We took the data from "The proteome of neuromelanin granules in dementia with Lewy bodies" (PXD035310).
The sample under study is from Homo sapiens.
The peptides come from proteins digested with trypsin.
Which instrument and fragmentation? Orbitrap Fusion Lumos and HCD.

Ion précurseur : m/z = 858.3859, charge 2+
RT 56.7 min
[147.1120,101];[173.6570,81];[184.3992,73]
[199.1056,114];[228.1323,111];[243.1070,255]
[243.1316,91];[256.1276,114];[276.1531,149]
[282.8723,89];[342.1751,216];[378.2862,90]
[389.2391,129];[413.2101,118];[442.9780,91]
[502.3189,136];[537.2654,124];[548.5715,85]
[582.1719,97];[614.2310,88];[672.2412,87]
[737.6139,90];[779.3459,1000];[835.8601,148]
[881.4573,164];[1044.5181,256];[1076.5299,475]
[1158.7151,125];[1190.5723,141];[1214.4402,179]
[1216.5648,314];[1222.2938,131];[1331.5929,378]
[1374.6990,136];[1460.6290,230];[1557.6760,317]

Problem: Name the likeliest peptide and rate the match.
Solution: (+57.02)-TPEDGDYSYEIIEK (prob. 85%)

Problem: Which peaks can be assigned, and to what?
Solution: 147.11 y1, 276.15 y2, 389.24 y3, 502.32 y4, 881.46 y7, 1044.52 y8, 1216.56 y10, 1331.59 y11, 1460.63 y12, 1557.68 y13, 779.35 y13++, 256.13 b2, 672.24 b6, 1214.44 b10, 228.13 a2, 243.13 internal EI

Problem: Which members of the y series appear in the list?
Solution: y1, y2, y3, y4, y7, y8, y10, y11, y12 and y13.

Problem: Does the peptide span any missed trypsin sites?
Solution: It has none.